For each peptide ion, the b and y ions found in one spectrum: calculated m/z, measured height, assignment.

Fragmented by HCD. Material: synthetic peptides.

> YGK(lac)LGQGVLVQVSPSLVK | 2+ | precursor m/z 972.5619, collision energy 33
  (147.113,48) "y1"
  (221.092,24) "b2"
  (246.181,65) "y2"
  (359.265,38) "y3"
  (421.208,999) "b3"
  (446.297,17) "y4"
  (534.292,82) "b4"
  (543.350,377) "y5"
  (591.314,39) "b5"
  (608.340,22) "b11²⁺"
  (630.382,361) "y6"
  (719.372,35) "b6"
  (729.451,129) "y7"
  (776.394,20) "b7"
  (857.509,198) "y8"
  (875.462,31) "b8"
  (956.578,191) "y9"
  (988.546,31) "b9"
  (1069.662,262) "y10"
  (1087.615,16) "b10"
  (1168.730,63) "y11"
  (1215.673,19) "b11"
  (1225.751,270) "y12"
  (1353.810,43) "y13"
  (1410.832,301) "y14"
  (1523.916,105) "y15"

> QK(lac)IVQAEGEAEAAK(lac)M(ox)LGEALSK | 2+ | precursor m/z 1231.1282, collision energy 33
  (147.113,63) "y1"
  (234.145,180) "y2"
  (329.182,999) "b2"
  (347.229,165) "y3"
  (418.266,242) "y4"
  (442.266,621) "b3"
  (541.334,200) "b4"
  (547.309,58) "y5"
  (604.330,331) "y6"
  (669.393,95) "b5"
  (717.414,206) "y7"
  (740.430,70) "b6"
  (864.450,212) "y8"
  (869.473,36) "b7"
  (1055.537,73) "b9"
  (1064.566,182) "y9"
  (1135.603,159) "y10"
  (1206.640,178) "y11"
  (1335.682,103) "y12"
  (1406.720,132) "y13"
  (1535.762,37) "y14"
  (1592.784,198) "y15"
  (1721.826,71) "y16"
  (1792.863,110) "y17"
  (1857.926,41) "b16"
  (1920.922,73) "y18"

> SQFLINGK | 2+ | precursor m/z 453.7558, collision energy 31
  (147.113,283) "y1"
  (204.134,163) "y2"
  (216.098,999) "b2"
  (216.134,9) "y4²⁺"
  (272.676,9) "y5²⁺"
  (318.177,581) "y3"
  (346.211,22) "y6²⁺"
  (363.166,88) "b3"
  (410.240,10) "y7²⁺"
  (431.261,343) "y4"
  (544.345,361) "y5"
  (691.414,866) "y6"
  (819.472,14) "y7"

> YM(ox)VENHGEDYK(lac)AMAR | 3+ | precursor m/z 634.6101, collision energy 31
  (175.119,999) "y1"
  (246.156,93) "y2"
  (311.106,195) "b2"
  (324.679,8) "y5²⁺"
  (377.197,110) "y3"
  (395.663,27) "b6²⁺"
  (424.174,32) "b7²⁺"
  (448.234,213) "y4"
  (463.724,84) "y7²⁺"
  (625.285,129) "y10²⁺"
  (648.350,140) "y5"
  (682.307,112) "y11²⁺"
  (746.828,121) "y12²⁺"
  (796.362,237) "y13²⁺"
  (811.413,291) "y6"
  (864.356,53) "b14²⁺"
  (869.880,50) "y14²⁺"
  (926.440,119) "y7"
  (1055.483,54) "y8"
  (1112.504,129) "y9"